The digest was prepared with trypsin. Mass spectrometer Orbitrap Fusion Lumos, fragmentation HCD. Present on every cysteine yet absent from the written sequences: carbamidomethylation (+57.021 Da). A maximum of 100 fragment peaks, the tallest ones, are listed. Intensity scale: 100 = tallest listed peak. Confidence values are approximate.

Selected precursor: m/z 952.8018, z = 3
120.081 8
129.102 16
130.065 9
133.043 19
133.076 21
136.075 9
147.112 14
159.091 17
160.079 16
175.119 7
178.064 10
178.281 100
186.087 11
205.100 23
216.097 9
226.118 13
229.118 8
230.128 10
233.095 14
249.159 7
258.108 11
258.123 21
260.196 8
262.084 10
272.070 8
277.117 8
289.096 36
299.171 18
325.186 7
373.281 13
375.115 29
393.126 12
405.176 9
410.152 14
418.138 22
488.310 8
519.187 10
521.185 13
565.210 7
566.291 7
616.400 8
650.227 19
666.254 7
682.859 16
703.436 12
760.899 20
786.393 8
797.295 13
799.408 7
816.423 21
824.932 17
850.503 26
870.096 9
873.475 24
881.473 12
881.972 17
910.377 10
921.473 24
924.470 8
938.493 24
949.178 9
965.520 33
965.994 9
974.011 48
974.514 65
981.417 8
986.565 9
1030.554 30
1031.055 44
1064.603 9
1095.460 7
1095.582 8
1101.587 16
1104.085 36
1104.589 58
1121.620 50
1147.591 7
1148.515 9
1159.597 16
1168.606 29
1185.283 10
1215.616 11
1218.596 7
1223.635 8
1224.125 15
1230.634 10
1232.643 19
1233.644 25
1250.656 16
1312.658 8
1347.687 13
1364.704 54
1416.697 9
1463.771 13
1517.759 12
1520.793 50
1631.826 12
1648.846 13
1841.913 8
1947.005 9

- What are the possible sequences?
  MTCQEFIANLQGVNEGVDFSKDLLK, probability 0.99

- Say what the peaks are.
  [(120.081, "immonium F"), (129.102, "y1-H2O+"), (133.043, "immonium C(cam)"), (147.112, "y1+"), (186.087, "internal AN"), (205.100, "a2+"), (229.118, "internal DL"), (233.095, "b2+"), (258.108, "internal QE"), (260.196, "y2+"), (262.084, "internal TC"), (277.117, "internal EF"), (289.096, "internal CQ"), (299.171, "internal IAN"), (373.281, "y3+"), (375.115, "b3-H2O+"), (393.126, "b3+"), (405.176, "internal QEF"), (418.138, "internal CQE"), (488.310, "y4+"), (519.187, "internal TCQE"), (521.185, "b4+"), (565.210, "internal CQEF"), (616.400, "y5+"), (650.227, "b5+"), (682.859, "y12++"), (703.436, "y6+"), (760.899, "y14++"), (797.295, "b6+"), (816.423, "y15-NH3++"), (824.932, "y15++"), (850.503, "y7+"), (881.473, "y16++"), (881.972, "y16++ iso1"), (910.377, "b7+"), (938.493, "y17++"), (965.520, "y8+"), (974.011, "y18++"), (974.514, "y18++ iso1"), (981.417, "b8+"), (1030.554, "y19++"), (1031.055, "y19++ iso1"), (1064.603, "y9+"), (1095.460, "b9+"), (1095.582, "y20-NH3++"), (1104.085, "y20++"), (1104.589, "y10-NH3+"), (1121.620, "y10+"), (1159.597, "y21-H2O++"), (1168.606, "y21++"), (1223.635, "y22-H2O++"), (1224.125, "y22-NH3++"), (1232.643, "y22++"), (1233.644, "y11-NH3+"), (1250.656, "y11+"), (1312.658, "y23++"), (1347.687, "y12-NH3+"), (1364.704, "y12+"), (1463.771, "y13+"), (1520.793, "y14+"), (1631.826, "y15-NH3+"), (1648.846, "y15+"), (1947.005, "y18+")]